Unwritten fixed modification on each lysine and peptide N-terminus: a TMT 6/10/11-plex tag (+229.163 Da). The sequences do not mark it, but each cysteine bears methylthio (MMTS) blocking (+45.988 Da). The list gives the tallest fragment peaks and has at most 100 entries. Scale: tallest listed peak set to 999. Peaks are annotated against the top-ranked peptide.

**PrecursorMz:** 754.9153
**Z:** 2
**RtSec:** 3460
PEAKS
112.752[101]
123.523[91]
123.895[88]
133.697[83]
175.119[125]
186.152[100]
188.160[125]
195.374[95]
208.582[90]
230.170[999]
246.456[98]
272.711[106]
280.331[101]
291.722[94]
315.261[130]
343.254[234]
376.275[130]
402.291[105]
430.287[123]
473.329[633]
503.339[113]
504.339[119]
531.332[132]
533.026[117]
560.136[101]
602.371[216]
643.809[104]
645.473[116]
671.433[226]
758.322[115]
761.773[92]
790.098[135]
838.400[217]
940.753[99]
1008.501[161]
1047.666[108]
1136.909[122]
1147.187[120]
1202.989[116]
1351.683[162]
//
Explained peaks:
* 376.275 = y1 +K
* 473.329 = y2 +P
* 671.433 = y4 +PT
* 343.254 = b1 +L
* 430.287 = b2 +S
* 531.332 = b3 +T
* 602.371 = b4 +A
* 838.400 = b6 +SC
* 315.261 = a1
* 402.291 = a2
* 503.339 = a3
* 230.170 = tag ion
Putative IDs: {"LSTASCPTPK": "99%"}
Molecular formula: C59[13C]8H115N13[15N]2O19S2; Calculated mass: 1507.8144 Da; Cleavages seen: 7 of 9; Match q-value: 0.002; Protein match: Gephyrin (GPHN, A0A5F9D9E8); Residues: 260-269; Species: Oryctolagus cuniculus; Measured neutral mass: 1507.816 Da

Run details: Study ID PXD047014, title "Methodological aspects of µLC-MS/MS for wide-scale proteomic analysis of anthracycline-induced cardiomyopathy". Material from Oryctolagus cuniculus was analysed. The sample: strain: New Zealand White; material: left ventricular myocardium; tmt channels: daunorubicin-treated and saline control, 3 animals each. Enzyme used for proteolysis: trypsin. Instrument = Q Exactive; fragmentation = HCD.